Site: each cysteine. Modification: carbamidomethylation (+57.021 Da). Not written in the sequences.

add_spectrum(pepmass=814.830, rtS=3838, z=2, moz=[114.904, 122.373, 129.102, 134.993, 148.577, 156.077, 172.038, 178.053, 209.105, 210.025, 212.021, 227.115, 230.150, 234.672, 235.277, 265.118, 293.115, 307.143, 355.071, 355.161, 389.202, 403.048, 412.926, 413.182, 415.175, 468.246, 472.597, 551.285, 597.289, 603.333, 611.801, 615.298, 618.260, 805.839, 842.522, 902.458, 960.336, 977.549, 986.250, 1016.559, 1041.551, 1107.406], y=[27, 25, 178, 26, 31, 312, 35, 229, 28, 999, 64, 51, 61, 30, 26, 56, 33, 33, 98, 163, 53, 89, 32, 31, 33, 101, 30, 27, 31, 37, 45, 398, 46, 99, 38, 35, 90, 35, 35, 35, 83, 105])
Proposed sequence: EYTKFCEEEDAAH
Match confidence: secure
Matched intensity: 22%
Bonds covered: 8 of 12
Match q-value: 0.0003
Observed mass: 1627.645 Da
Order taken from the database: E1-Y2, D10-A11
Fragment assignments: 156.08 [y1], 209.11 [y2-H2O], 227.12 [y2], 265.12 [a2], 293.12 [b2], 413.18 [y4], 415.18 [b6²⁺], 618.26 [y10²⁺], 805.84 [prec-H2O²⁺], 960.34 [y8], 1107.41 [y9]

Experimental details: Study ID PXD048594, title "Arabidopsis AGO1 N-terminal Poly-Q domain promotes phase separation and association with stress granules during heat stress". The sample originates from Arabidopsis thaliana. Recorded for this sample: material: seedlings, GFP immunoprecipitate. Peptides were produced with trypsin as the protease. MS used: Q Exactive Plus.